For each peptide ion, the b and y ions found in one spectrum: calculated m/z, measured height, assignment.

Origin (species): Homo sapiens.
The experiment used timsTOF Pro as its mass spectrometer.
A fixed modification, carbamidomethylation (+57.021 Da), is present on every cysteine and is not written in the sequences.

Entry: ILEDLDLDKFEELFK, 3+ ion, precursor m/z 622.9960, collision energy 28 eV
[294.181] 1.000 [y2]
[756.385] 1.000 [y12^2]
[812.419] 0.314 [y6]
[820.906] 0.693 [y13^2]
[877.448] 0.581 [y14^2]
[1055.541] 0.564 [y8]

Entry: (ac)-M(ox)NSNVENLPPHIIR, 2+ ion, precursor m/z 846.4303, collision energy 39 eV
[288.203] 0.948 [y2]
[304.096] 0.713 [b2]
[505.171] 0.426 [b4]
[604.240] 0.330 [b5]
[635.399] 0.574 [y5]
[732.452] 1.000 [y6]
[845.536] 0.652 [y7]
[959.578] 0.748 [y8]
[960.409] 0.478 [b8]
[1057.462] 0.078 [b9]
[1088.621] 0.652 [y9]

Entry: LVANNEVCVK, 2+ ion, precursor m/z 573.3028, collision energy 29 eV
[406.212] 0.097 [y3]
[505.280] 0.720 [y4]
[641.325] 0.914 [b6]
[748.366] 1.000 [y6]
[862.409] 0.581 [y7]
[933.446] 0.753 [y8]
[1032.514] 0.548 [y9]

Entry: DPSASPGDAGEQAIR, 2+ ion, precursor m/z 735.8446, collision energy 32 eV
[213.087] 0.601 [b2]
[288.203] 0.285 [y2]
[300.119] 0.540 [b3]
[359.240] 0.281 [y3]
[371.156] 0.895 [b4]
[458.188] 0.785 [b5]
[487.299] 0.482 [y4]
[555.241] 0.149 [b6]
[612.262] 0.219 [b7]
[616.341] 0.426 [y5]
[673.363] 0.079 [y6]
[727.289] 0.285 [b8]
[744.400] 0.189 [y7]
[798.326] 0.438 [b9]
[855.348] 0.206 [b10]
[859.427] 0.324 [y8]
[916.448] 0.430 [y9]
[984.391] 0.197 [b11]
[1013.501] 0.820 [y10]
[1100.533] 1.000 [y11]
[1171.570] 0.105 [y12]
[1183.486] 0.114 [b13]
[1258.602] 0.320 [y13]

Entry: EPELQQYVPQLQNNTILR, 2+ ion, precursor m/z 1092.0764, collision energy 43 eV
[288.203] 0.456 [y2]
[356.145] 1.000 [b3]
[469.229] 0.155 [b4]
[502.335] 0.217 [y4]
[597.288] 0.372 [b5]
[616.378] 0.274 [y5]
[725.346] 0.350 [b6]
[730.421] 0.208 [y6]
[858.479] 0.540 [y7]
[888.410] 0.363 [b7]
[971.563] 0.243 [y8]
[987.478] 0.354 [b8]
[1084.531] 0.230 [b9]
[1196.675] 0.407 [y10]
[1212.589] 0.181 [b10]
[1295.743] 0.341 [y11]
[1325.674] 0.350 [b11]
[1586.865] 0.212 [y13]

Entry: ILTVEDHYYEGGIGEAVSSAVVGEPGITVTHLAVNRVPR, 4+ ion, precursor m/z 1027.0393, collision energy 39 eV
[328.223] 0.600 [b3]
[811.490] 0.503 [y7]
[815.481] 0.846 [y15^2]
[838.894] 0.611 [b15^2]
[874.412] 0.486 [b16^2]
[880.002] 0.360 [y16^2]
[908.513] 1.000 [y17^2]
[923.947] 0.646 [b17^2]
[958.047] 0.057 [y18^2]
[1007.581] 0.314 [y19^2]
[1043.100] 0.628 [y20^2]
[1046.497] 0.371 [b20^2]
[1086.616] 0.371 [y21^2]
[1096.031] 0.509 [b21^2]
[1130.132] 0.771 [y22^2]
[1134.547] 0.126 [b9]
[1179.666] 0.497 [y23^2]

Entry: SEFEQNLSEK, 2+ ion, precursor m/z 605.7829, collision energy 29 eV
[217.082] 0.239 [b2]
[276.155] 0.146 [y2]
[363.187] 0.119 [y3]
[364.150] 0.247 [b3]
[476.271] 0.229 [y4]
[493.193] 0.280 [b4]
[590.314] 0.290 [y5]
[621.251] 0.110 [b5]
[718.373] 1.000 [y6]
[735.294] 0.183 [b6]
[847.416] 0.542 [y7]
[848.378] 0.105 [b7]
[935.411] 0.120 [b8]
[994.484] 0.332 [y8]
[1064.453] 0.129 [b9]
[1123.527] 0.100 [y9]

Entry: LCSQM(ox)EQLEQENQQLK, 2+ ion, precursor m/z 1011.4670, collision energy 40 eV
[274.122] 0.584 [b2]
[516.314] 0.634 [y4]
[630.357] 0.951 [y5]
[636.248] 1.000 [b5]
[759.400] 0.743 [y6]
[887.458] 0.782 [y7]
[893.349] 0.921 [b7]